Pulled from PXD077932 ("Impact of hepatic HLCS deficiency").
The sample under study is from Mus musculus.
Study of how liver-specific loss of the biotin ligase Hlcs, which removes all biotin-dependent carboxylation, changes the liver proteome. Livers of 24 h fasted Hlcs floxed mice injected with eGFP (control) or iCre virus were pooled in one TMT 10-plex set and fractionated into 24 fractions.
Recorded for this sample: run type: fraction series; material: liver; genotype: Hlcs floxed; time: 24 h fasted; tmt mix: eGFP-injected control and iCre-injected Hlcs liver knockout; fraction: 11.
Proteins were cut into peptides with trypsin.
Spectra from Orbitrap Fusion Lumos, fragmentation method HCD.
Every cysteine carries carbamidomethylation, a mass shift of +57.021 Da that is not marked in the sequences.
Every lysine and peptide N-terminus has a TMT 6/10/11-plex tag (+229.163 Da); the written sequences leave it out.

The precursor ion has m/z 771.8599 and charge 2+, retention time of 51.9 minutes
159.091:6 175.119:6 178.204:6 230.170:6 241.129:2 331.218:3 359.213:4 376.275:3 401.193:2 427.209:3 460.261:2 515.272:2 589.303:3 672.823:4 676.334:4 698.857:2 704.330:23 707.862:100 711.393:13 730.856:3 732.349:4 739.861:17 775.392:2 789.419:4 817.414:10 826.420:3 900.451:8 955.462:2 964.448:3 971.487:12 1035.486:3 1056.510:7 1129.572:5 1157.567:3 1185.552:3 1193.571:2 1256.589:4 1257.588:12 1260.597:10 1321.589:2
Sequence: ETEDLM(ox)AWM(ox)R
Confidence: 0.99
Mods: oxidation on M6 and oxidation on M9; Explained intensity: 39%; Bond coverage: 8 of 9; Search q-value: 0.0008; Protein match: Heat shock protein 75 kDa, mitochondrial (Trap1, Q9CQN1); Species: Mus musculus; Observed mass: 1541.705 Da; Order not fixed by the main ion series: W8-M9
Marked peaks: y1 = 175.119; b1 = 359.213; b2 = 460.261; b3 = 589.303; b4 = 704.330; b5 = 817.414; b6 = 964.448; b7 = 1035.486; y4-CH4SO = 515.272; y6-CH4SO = 775.392; b6-CH4SO = 900.451; b7-CH4SO = 971.487; b8-CH4SO = 1157.567; a1 = 331.218; a4 = 676.334; a5 = 789.419; p-CH4SO(2+) = 739.861; immonium W = 159.091; whole tag = 230.170